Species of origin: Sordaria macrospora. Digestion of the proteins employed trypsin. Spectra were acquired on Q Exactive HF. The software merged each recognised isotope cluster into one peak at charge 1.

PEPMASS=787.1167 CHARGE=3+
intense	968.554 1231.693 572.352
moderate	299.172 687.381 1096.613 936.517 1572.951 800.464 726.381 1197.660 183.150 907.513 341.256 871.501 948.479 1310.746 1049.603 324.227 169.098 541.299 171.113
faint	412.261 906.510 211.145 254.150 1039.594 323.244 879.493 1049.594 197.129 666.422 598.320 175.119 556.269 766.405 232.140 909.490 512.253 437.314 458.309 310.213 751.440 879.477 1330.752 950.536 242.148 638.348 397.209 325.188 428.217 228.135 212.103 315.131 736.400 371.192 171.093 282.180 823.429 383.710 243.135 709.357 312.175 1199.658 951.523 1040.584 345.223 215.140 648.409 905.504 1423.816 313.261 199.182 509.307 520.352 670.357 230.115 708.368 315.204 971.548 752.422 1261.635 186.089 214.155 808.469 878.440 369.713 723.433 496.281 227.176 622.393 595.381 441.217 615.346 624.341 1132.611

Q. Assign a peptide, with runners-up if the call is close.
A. AVQIEGQPIILTGAPALN(+0.98)NLLGR
Est. probability: 0.98

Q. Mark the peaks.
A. 169.098 is internal AP, 171.113 is b2, 175.119 is y1, 183.150 is internal PI-CO, 186.089 is internal GQ, 197.129 is internal LT-H2O, 199.182 is internal II-CO, 211.145 is internal PI, 212.103 is internal TGA-H2O, 214.155 is internal QI-CO, 215.140 is internal LT, 227.176 is internal II, 228.135 is internal VQ, 230.115 is internal TGA, 232.140 is y2, 242.148 is internal QI, 243.135 is internal IE, 282.180 is internal PAL, 299.172 is b3, 315.131 is internal EGQ, 324.227 is internal PII, 345.223 is y3, 371.192 is internal QIE, 397.209 is internal PALN(+0.98), 428.217 is internal QIEG, 437.314 is internal PIIL, 458.309 is y4, 541.299 is b5, 572.352 is y5, 595.381 is internal PIILTG, 598.320 is b6, 624.341 is internal PALN(+0.98)NL, 670.357 is y6-NH3, 687.381 is y6, 708.368 is b7-H2O, 709.357 is b7-NH3, 726.381 is b7, 800.464 is y7, 823.429 is b8, 871.501 is y8, 936.517 is b9, 951.523 is y9-NH3, 968.554 is y9, 1039.594 is y10, 1049.603 is b10, 1096.613 is y11, 1197.660 is y12, 1310.746 is y13

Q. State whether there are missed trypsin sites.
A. No site was missed.

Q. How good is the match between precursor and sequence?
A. theoretical_mz=787.1163; error=+0.5 ppm.

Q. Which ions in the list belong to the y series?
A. y1, y2, y3, y4, y5, y6, y7, y8, y9, y10, y11, y12 and y13.

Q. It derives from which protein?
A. Biotin carboxylase (SMACR_09567, A0A8S8ZG96), residues 1769 to 1791.